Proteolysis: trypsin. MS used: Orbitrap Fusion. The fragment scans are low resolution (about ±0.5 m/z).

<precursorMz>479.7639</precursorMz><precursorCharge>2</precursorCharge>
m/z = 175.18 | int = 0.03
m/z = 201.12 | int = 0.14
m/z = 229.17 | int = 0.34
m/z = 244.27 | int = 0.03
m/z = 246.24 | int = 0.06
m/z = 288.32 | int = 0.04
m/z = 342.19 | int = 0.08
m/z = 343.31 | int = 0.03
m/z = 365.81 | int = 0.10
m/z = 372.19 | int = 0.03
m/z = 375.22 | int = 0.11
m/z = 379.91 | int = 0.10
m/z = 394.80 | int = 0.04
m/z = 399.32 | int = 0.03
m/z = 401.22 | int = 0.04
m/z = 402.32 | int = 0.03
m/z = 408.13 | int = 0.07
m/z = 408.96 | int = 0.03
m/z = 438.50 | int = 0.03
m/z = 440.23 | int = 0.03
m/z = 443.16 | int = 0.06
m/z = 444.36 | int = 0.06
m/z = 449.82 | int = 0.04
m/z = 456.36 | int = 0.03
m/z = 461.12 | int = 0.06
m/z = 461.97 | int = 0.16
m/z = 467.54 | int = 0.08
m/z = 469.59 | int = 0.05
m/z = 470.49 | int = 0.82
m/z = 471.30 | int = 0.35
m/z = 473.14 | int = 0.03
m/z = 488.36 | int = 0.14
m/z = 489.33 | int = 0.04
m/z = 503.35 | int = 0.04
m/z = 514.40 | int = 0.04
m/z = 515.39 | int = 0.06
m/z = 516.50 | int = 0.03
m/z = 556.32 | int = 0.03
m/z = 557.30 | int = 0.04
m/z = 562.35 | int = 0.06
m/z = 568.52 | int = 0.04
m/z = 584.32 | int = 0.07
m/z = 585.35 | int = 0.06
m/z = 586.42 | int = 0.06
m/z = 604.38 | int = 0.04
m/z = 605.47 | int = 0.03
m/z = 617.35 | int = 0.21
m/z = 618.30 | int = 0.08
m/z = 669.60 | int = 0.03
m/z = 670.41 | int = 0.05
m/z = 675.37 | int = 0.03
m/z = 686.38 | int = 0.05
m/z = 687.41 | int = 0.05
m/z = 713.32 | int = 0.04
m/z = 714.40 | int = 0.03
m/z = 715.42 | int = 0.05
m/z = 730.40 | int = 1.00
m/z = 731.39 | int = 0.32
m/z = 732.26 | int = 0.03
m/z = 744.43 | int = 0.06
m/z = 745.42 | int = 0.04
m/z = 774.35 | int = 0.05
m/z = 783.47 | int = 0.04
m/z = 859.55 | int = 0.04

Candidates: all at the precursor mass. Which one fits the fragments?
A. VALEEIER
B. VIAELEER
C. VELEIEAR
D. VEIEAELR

Option C: VELEIEAR. Matched b and y ions stand at 4 for A, 3 for B, 14 for C and 11 for D.

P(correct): 0.99
What each peak is:
- y1, 175.18
- a2, 201.12
- b2, 229.17
- y2, 246.24
- b3, 342.19
- y6++, 365.81
- y3, 375.22
- parent-H2O++, 470.49
- y4, 488.36
- y4 isotope, 489.33
- b5, 584.32
- y5, 617.35
- y5 isotope, 618.30
- y6, 730.40
- y6 isotope, 731.39
- y7, 859.55